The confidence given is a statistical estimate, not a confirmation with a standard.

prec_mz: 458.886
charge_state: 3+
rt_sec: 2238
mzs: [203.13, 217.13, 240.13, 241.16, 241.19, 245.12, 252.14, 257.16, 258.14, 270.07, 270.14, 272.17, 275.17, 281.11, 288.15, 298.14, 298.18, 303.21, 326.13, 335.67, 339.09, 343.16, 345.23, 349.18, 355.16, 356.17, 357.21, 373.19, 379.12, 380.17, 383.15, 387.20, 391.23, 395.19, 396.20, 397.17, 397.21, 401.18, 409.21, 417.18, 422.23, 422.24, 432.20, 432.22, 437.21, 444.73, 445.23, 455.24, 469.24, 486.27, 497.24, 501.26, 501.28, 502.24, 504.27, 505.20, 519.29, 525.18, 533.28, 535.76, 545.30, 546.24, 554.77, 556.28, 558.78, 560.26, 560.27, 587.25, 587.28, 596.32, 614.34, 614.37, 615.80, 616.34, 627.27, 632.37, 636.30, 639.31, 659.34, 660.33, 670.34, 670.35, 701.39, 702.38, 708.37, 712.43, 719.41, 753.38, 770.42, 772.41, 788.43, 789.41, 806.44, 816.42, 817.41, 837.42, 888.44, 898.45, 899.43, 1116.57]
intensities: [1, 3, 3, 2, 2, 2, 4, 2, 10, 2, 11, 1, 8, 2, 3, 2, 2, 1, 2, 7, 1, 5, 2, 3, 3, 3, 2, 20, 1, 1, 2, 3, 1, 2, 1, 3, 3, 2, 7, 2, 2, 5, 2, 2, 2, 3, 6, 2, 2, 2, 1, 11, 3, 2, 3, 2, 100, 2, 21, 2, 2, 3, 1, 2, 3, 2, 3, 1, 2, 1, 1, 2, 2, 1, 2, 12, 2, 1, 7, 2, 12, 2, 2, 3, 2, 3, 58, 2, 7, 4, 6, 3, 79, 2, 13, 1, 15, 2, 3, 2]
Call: SGNDIAFHFNPR (prob. 0.99)
Modified residues: none; Elemental formula: C61H87N19O18; Backbone bonds with an ion: 8 of 11; Precursor neutral mass: 1373.636 Da; Cleavage: one end was not made by the enzyme; Residues the ladder does not order: S1-G2, F9-N10, P11-R12
Assignments: 272.17 (y2); 335.67 (y5^2); 409.21 (y6^2); 444.73 (y7^2); 501.26 (y8^2); 533.28 (y4); 558.78 (y9^2); 615.80 (y10^2); 670.34 (y5); 817.41 (y6); 888.44 (y7); 1116.57 (y9)

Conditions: The origin of the sample is Homo sapiens. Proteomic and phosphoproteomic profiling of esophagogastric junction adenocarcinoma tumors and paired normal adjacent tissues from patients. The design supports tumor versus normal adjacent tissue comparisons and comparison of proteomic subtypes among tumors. Sample details: material: esophagogastric junction tissue. Proteins were subjected to digestion with trypsin. The instrument was autoflex.